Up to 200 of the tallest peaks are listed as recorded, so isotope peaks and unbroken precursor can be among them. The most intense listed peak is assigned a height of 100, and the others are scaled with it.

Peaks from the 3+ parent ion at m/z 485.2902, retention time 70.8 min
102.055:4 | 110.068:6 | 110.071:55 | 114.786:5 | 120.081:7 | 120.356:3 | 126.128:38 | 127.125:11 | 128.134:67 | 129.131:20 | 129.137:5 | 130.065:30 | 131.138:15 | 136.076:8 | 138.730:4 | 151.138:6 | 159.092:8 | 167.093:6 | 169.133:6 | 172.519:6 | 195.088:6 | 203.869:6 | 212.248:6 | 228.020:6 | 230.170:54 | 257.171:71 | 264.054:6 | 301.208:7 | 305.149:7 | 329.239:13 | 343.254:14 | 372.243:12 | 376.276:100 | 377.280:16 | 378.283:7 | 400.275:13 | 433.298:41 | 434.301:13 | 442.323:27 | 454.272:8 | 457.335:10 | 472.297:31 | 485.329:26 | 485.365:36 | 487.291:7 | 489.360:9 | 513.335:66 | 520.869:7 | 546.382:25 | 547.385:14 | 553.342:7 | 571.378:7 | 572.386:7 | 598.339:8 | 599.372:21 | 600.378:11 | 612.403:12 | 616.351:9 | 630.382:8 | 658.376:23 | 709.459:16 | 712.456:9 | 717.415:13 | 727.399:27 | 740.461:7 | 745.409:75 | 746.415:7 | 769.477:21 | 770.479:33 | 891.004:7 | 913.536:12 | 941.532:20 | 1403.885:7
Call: [TMT6plex]-LEWSPVHK[TMT6plex]
Assignment confidence: secure
Mods: a TMT 6/10/11-plex tag on the N-terminus and a TMT 6/10/11-plex tag on K8; Theoretical neutral mass: 1452.8495 Da; Precursor error: -0.5 ppm; Cleavages seen: 7 of 7; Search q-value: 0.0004; Residues whose order the peaks leave open: none
Annotation: 102.055: imm. E, 110.071: imm. H, 126.128: tag reporter, 127.125: tag reporter, 128.134: tag reporter, 129.131: tag reporter, 129.137: tag reporter, 131.138: tag reporter, 159.092: imm. W, 230.170: whole tag, 257.171: y2++, 343.254: b1, 376.276: y1, 377.280: y1 M+1, 378.283: y1 M+2, 472.297: b2, 513.335: y2, 612.403: y3, 630.382: a3, 658.376: b3, 709.459: y4, 717.415: a4, 727.399: b4-H2O, 745.409: b4, 746.415: b4 M+1, 913.536: a6, 941.532: b6

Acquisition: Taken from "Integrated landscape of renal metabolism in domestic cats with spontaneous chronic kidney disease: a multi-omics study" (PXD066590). Material from Felis catus was analysed. Sample conditions: material: kidney medulla. Protein cleavage by trypsin. Acquisition instrument: Orbitrap Fusion Lumos.